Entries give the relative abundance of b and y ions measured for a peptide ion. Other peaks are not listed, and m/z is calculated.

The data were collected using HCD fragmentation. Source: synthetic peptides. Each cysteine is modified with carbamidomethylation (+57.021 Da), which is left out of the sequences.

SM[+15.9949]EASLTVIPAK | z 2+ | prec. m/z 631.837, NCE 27
[147.113,12.5] y1; [235.075,45.0] b2; [315.203,100.0] y3; [364.117,25.7] b3; [428.287,20.9] y4; [435.154,19.7] b4;
[522.186,2.9] b5; [527.355,3.7] y5; [588.321,3.5] y11^2+; [628.403,19.1] y6; [635.271,2.4] b6; [736.318,2.8] b7;
[741.487,16.1] y7; [828.519,48.6] y8; [835.387,6.3] b8; [899.556,30.4] y9; [948.471,6.9] b9; [1028.599,69.0] y10

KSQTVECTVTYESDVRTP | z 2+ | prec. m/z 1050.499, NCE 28
[344.193,15.8] b3; [373.219,17.6] y3; [472.288,100.0] y4; [544.309,13.2] b5; [673.352,11.2] b6; [674.347,15.5] y6;
[803.389,12.8] y7; [942.444,27.0] b16^2+; [966.453,25.3] y8; [986.452,38.4] y17^2+; [992.968,21.8] b17^2+; [1033.498,24.2] b9;
[1067.500,41.2] y9; [1166.569,19.3] y10; [1427.647,14.0] y12

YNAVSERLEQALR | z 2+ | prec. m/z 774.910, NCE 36
[175.119,77.0] y1; [278.114,100.0] b2; [288.203,8.0] y2; [349.151,82.9] b3; [359.240,7.3] y3; [443.267,26.6] y7^2+;
[448.219,6.2] b4; [487.299,35.6] y4; [507.788,4.8] y8^2+; [551.304,4.3] y9^2+; [595.794,2.1] b10^2+; [600.838,7.0] y10^2+;
[616.341,14.4] y5; [636.357,7.8] y11^2+; [693.378,7.9] y12^2+; [729.425,25.4] y6; [820.395,10.2] b7; [933.479,2.1] b8;
[1062.521,23.3] b9; [1101.601,1.8] y9; [1190.580,11.5] b10; [1261.617,20.1] b11; [1374.701,15.9] b12